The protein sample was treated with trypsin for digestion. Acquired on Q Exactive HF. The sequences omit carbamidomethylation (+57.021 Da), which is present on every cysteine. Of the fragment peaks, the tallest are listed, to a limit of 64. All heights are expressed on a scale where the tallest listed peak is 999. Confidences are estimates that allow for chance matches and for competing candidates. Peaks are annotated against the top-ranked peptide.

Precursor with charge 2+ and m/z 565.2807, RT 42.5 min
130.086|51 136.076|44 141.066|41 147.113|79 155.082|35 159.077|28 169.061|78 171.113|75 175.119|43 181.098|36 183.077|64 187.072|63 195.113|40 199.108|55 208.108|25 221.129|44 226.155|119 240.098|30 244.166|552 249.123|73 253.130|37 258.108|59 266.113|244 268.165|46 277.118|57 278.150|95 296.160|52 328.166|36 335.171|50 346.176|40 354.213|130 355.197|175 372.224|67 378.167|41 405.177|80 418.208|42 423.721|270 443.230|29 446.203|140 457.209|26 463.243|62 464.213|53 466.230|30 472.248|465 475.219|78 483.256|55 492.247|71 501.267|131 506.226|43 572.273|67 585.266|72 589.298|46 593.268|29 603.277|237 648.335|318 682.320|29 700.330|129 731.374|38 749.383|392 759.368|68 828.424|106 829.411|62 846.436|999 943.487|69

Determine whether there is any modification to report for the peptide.
None.

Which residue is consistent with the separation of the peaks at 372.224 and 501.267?
The peaks are 129.043 apart, matching glutamate (E) with residue mass 129.043.

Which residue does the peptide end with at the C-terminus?
Residue: lysine (K).

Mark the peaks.
mz,ion
147.11,y1
244.17,y2
372.22,y3
501.27,y4
648.34,y5
749.38,y6
846.44,y7
423.72,y7++
943.49,y8
472.25,y8++
187.07,b2
130.09,y1-NH3
226.16,y2-H2O
354.21,y3-H2O
355.20,y3-NH3
483.26,y4-H2O
731.37,y6-H2O
828.42,y7-H2O
829.41,y7-NH3
463.24,y8-H2O++
492.25,y9-NH3++
169.06,b2-H2O
266.11,b3-H2O
464.21,b5-H2O
159.08,a2
155.08,internal GP
171.11,internal PT-CO
181.10,internal PT-H2O
195.11,internal PP
199.11,internal PT
221.13,internal TF-CO
240.10,internal EQ-H2O
249.12,internal TF
258.11,internal EQ
277.12,internal FE
278.15,internal PPT-H2O
296.16,internal PPT
328.17,internal PTF-H2O
346.18,internal PTF
378.17,internal TFE
405.18,internal FEQ
443.23,internal PPTF
475.22,internal PTFE
506.23,internal TFEQ
572.27,internal PPTFE
603.28,internal PTFEQ
700.33,internal PPTFEQ

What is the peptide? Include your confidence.
1) EGPPTFEQPK, 99%

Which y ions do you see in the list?
y1, y2, y3, y4, y5, y6, y7 and y8.

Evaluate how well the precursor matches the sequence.
Referenced to the computed m/z of 565.2798, the error is +1.5 ppm.